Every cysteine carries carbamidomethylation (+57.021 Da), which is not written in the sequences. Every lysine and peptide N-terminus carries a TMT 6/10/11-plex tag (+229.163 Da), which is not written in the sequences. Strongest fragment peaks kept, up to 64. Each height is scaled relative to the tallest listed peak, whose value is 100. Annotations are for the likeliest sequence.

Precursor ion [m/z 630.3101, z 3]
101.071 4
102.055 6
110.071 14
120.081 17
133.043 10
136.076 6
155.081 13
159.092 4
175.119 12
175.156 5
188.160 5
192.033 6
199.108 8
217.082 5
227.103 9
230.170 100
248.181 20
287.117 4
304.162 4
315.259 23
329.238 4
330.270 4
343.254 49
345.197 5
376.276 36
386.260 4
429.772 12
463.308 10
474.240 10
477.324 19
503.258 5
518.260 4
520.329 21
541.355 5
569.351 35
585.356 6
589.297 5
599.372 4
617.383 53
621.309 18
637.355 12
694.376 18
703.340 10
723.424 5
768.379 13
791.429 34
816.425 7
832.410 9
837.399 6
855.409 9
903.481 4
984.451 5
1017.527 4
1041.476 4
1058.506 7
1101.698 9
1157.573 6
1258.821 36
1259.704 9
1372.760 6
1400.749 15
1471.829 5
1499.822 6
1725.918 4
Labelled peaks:
mz,ion
376.276,y1
463.308,y2
520.329,y3
617.383,y4
345.197,b1
474.240,b2
621.309,b3
768.379,b4
855.409,b5
984.451,b6
1041.476,b7
599.372,y4-H2O
837.399,b5-H2O
102.055,immonium E
120.081,immonium F
133.043,immonium C(cam)
230.170,cleaved tag
ID: DEFFSEGCAPGSK (prob. 99%)
Modified residues: only the fixed ones; Formula: C77[13C]8H127N17[15N]2O27S; Theoretical neutral mass: 1887.9079 Da; Precursor error: +0.3 ppm; Cleavages seen: 11 of 12; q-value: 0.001; Protein match: Serotransferrin (TF, P02787); Protein positions: 496-508; Cleavage: one end was not made by the enzyme; Order not shown by the fragments: C8-A9

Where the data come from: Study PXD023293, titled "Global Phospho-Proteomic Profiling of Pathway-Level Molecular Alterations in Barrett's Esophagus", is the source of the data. Derived from Homo sapiens. Sample details: material: esophageal biopsy; multiplexed: Barrett's esophagus, paired adjacent normal and non-Barrett's control biopsies. The protease used was trypsin. The instrument was Q Exactive HF-X. Fragment m/z values are singly charged equivalents where a charge could be assigned, and as recorded otherwise.